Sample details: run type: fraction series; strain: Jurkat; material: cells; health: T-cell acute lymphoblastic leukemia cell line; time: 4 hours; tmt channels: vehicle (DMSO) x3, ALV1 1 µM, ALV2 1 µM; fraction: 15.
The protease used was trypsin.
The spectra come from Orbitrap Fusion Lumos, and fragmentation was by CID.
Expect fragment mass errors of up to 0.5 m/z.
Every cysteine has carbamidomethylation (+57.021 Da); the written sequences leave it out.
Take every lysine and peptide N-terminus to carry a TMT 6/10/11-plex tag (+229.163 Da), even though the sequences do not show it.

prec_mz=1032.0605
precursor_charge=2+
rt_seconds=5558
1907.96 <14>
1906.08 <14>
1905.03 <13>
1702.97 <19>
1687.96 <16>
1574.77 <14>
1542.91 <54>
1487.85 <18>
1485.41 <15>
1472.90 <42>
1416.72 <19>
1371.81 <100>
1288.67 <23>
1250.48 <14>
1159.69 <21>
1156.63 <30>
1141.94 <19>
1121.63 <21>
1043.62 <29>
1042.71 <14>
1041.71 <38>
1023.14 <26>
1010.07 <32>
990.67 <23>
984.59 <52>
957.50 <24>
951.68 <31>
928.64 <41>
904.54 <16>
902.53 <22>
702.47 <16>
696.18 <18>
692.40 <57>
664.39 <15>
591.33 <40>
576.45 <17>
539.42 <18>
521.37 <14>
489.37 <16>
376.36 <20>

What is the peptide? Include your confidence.
MTETPIQEEQASIK [99%]

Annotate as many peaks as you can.
* 376.36 = y1
* 489.37 = y2
* 576.45 = y3
* 591.33 = b3
* 664.39 = a4
* 692.40 = b4
* 902.53 = b6
* 904.54 = y6
* 1023.14 = precursor-H2O++
* 1159.69 = b8
* 1288.67 = b9
* 1371.81 = y10
* 1416.72 = b10
* 1472.90 = y11
* 1487.85 = b11
* 1574.77 = b12
* 1687.96 = b13
* 1702.97 = y13

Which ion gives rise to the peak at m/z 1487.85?
m/z 1487.85 is labelled b11, which refers to the first 11 residues (MTETPIQEEQA), charge 1+.

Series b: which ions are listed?
b3, b4, b6, b8, b9, b10, b11, b12 and b13.

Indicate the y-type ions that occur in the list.
y1, y2, y3, y6, y10, y11 and y13.

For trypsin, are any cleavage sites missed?
No, none.